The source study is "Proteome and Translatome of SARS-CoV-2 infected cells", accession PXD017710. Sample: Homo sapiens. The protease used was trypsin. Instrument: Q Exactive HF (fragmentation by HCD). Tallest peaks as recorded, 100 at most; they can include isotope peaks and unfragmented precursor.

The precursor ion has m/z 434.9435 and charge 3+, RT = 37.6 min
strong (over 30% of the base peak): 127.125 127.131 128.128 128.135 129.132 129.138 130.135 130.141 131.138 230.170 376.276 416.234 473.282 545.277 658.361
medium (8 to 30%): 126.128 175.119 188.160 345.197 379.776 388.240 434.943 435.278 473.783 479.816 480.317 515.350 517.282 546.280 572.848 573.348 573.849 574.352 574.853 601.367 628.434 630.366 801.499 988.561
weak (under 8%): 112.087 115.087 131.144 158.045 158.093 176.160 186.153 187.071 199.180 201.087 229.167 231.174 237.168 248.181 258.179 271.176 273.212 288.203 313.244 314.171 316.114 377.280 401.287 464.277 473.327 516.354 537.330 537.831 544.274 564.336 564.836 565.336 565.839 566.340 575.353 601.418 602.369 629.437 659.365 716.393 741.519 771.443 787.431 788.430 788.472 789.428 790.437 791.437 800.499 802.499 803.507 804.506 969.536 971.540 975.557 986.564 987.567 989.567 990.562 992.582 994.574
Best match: [+229.1629]-DAEILRK[+229.1629]
Chance of being right: 99%
Other contenders: none found
Modifications: a TMT 6/10/11-plex tag on the N-terminus and a TMT 6/10/11-plex tag on K7
Elemental formula: C52[13C]8H105N13[15N]2O16
Calculated mass: 1301.8073 Da
Precursor mass error: +1.1 ppm
Explained intensity: 75%
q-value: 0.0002
Neutral mass: 1301.809 Da
Annotated peaks:
112.09,imm. R-17
126.13,tag reporter
127.13,tag reporter
127.13,tag reporter
128.13,tag reporter
128.14,tag reporter
129.13,tag reporter
129.14,tag reporter
130.14,tag reporter
130.14,tag reporter
131.14,tag reporter
131.14,tag reporter
201.09,internal AE
230.17,cleaved tag
231.17,cleaved tag M+1
258.18,y2-17(2+)
314.17,internal AEI
345.20,b1
376.28,y1
377.28,y1 M+1
379.78,y4(2+)
388.24,a2
416.23,b2
434.94,parent(3+)
435.28,parent(3+) M+1
464.28,b6(2+)
479.82,y6(2+)
480.32,y6(2+) M+1
515.35,y2-17
516.35,y2-17 M+1
517.28,a3
545.28,b3
546.28,b3 M+1
628.43,y3-17
629.44,y3-17 M+1
630.37,a4
658.36,b4
659.37,b4 M+1
741.52,y4-17
771.44,b5